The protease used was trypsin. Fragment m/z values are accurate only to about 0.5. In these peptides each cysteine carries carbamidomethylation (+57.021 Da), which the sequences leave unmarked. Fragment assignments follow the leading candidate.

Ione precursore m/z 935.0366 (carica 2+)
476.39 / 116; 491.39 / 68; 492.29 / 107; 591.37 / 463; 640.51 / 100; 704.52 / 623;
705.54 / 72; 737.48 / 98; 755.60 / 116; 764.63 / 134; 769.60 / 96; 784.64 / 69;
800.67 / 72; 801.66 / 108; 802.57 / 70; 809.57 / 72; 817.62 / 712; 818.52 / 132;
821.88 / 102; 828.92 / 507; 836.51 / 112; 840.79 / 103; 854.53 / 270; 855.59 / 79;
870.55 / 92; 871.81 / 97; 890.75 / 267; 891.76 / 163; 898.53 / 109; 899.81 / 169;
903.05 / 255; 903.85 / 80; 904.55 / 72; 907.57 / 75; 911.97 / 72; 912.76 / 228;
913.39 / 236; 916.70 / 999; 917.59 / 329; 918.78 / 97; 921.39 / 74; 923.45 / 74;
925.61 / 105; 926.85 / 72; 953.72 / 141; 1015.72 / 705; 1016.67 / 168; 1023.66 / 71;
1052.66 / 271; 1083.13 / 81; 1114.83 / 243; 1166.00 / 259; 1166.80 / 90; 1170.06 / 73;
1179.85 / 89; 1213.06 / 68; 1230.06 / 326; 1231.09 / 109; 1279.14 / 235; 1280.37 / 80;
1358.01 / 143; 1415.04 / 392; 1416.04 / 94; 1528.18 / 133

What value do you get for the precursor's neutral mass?
That works out to 1868.059 Da: (m/z − 1.00728) × 2.

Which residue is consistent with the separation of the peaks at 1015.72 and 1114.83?
Difference 99.11, in line with valine (V) (residue mass 99.07).

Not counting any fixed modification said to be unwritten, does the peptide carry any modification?
No reportable modification.

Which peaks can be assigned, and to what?
476.39	y4
591.37	y5
640.51	b6
704.52	y6
705.54	y6 iso1
737.48	b7-H2O
755.60	b7
764.63	y14(2+)
800.67	y7-NH3
817.62	y7
818.52	y7 iso1
828.92	y15(2+)
836.51	b8-H2O
854.53	b8
855.59	b8 iso1
916.70	y8
917.59	y8 iso1
953.72	b9
1015.72	y9
1016.67	y9 iso1
1052.66	b10
1114.83	y10
1166.00	b11
1230.06	y11
1231.09	y11 iso1
1358.01	y12
1415.04	y13
1416.04	y13 iso1
1528.18	y14

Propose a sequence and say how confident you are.
LVELGQDVVVLLDSITR
Assignment confidence: 99%

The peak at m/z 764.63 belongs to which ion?
Assignment for m/z 764.63: y14(2+), i.e. the last 14 residues (LGQDVVVLLDSITR), charge 2+.

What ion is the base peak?
m/z 916.70 is y8: the last 8 residues (VLLDSITR), charge 1+.